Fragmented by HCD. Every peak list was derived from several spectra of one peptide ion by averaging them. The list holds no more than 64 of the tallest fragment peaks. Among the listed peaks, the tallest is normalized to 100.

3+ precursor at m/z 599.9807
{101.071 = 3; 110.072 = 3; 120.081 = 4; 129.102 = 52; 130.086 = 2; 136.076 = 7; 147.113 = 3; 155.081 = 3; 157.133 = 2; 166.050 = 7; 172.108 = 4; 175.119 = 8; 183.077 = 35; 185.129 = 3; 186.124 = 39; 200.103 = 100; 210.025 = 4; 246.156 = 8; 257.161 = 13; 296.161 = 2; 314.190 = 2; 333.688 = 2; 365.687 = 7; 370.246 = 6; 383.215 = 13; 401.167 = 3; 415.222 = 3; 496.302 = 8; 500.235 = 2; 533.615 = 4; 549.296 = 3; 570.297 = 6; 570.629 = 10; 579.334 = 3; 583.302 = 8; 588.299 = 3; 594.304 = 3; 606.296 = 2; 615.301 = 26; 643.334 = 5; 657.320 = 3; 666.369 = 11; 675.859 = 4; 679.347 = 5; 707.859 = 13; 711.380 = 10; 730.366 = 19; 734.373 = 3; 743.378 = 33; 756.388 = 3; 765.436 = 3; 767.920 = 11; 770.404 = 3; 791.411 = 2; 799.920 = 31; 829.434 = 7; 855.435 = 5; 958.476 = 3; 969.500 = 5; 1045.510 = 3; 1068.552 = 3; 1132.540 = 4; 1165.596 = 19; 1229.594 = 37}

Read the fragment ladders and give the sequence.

The precursor m/z of 599.9807 at charge 3+ translates to a neutral mass of 1796.920 Da.

y-ion ladder, read starting at the C-terminus, from H2O plus a proton (19.018):
y1 175.119: +156.101 = R
y2 246.156: +71.037 = A
y3 383.215: +137.059 = H
y4 496.302: +113.087 = L/I
y5 643.334: +147.032 = M(+15.99)
y6 730.366: +87.032 = S
y7 829.434: +99.068 = V
y8 958.476: +129.042 = E
y9 1045.510: +87.034 = S
y10 1132.540: +87.030 = S
y11 1229.594: +97.054 = P
MH+ - last y ion: 568.33 = an open gap

Reading the b ions from the N-terminus, with a proton (1.007) as the start:
b2 200.103: +199.096 = a gap, perhaps A + Q
b ion 969.500: +769.397 = an open gap

b 200.103 plus y 1229.594 differs from the neutral mass plus two protons by 369.24 = an open gap

Reading, N- to C-terminus: <gap 199.096><gap 369.24>PSSEVSM[Oxidation]LHAR (unresolved stretches are given as masses). Each L may be isoleucine.

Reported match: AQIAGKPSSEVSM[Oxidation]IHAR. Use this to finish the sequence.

- AQ: calculated 199.096, observed 199.096
- IAGK: calculated 369.238, observed 369.24
Whole peptide: calculated 1796.920 Da, measured 1796.920.

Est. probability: 99%
Identified fragments:
* 101.07 = Imm-Q
* 110.07 = Imm-H
* 157.13 = int IA-CO
* 172.11 = a2
* 175.12 = y1
* 183.08 = b2-NH3
* 185.13 = int IA
* 186.12 = int GK
* 200.10 = b2
* 246.16 = y2
* 257.16 = int AGK
* 296.16 = b3-NH3
* 333.69 = y6-CH4SO++
* 365.69 = y6++
* 370.25 = int IAGK
* 383.22 = y3
* 401.17 = int PSSE
* 415.22 = y7++
* 496.30 = y4
* 500.24 = int PSSEV
* 533.62 = y15+++
* 579.33 = y5-CH4SO
* 583.30 = y11-CH4SO++
* 594.30 = prec-NH3+++
* 606.30 = y11-H2O++
* 615.30 = y11++
* 643.33 = y5
* 666.37 = y6-CH4SO
* 675.86 = y13-CH4SO++
* 679.35 = y12++
* 707.86 = y13++
* 711.38 = y14-CH4SO++
* 730.37 = y6
* 734.37 = y14-H2O++
* 743.38 = y14++
* 765.44 = y7-CH4SO
* 767.92 = y15-CH4SO++
* 791.41 = y15-NH3++
* 799.92 = y15++
* 829.43 = y7
* 855.44 = y16-NH3++
* 958.48 = y8
* 969.50 = b10
* 1045.51 = y9
* 1068.55 = y10-CH4SO
* 1132.54 = y10
* 1165.60 = y11-CH4SO
* 1229.59 = y11